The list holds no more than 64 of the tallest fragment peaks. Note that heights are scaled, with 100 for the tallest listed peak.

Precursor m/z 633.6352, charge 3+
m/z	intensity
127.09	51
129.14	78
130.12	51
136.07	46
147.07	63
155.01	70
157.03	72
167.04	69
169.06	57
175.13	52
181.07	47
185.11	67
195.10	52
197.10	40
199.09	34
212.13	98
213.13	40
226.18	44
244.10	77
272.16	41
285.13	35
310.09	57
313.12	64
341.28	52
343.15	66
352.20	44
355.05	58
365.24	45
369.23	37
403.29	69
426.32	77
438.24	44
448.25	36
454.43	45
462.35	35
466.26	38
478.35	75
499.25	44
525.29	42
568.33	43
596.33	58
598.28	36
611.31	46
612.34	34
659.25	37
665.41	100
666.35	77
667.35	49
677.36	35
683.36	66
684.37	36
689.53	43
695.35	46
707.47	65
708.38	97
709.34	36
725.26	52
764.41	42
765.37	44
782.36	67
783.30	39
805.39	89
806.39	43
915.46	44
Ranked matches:
#1 SPPDQSAVPNTPPST[Phospho]PVK [0.90]
#2 SPPDQSAVPNTPPS[Phospho]TPVK [0.10]
The doubt is over which residue is modified.
Formula: C79H128N21O31P
Intensity explained: 30%
Bonds covered: 9 of 17
Source protein: Alpha-adducin (Add1, Q9QYC0)
Residues: 600-617
Protein's organism: Mus musculus
Measured neutral mass: 1897.884 Da
Order not shown by the fragments: S1-P2, P3-Q5, S6-A7, P9-T11, S14-T15, P16-V17
Interpreted peaks (top candidate):
147.07: y1
343.15: y3
611.31: y5
708.38: y6
805.39: y7
185.11: b2
525.29: b5
683.36: b7
782.36: b8
596.33: b12^2+
129.14: y1-H2O
426.32: y4-H3PO4
157.03: a2
684.37: b7 isotope
709.34: y6 isotope
783.30: b8 isotope
806.39: y7 isotope

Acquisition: Sample: Mus musculus. The mass spectrometer used for acquisition was Orbitrap Fusion Lumos. MS2 resolution: low (0.5 m/z tolerance).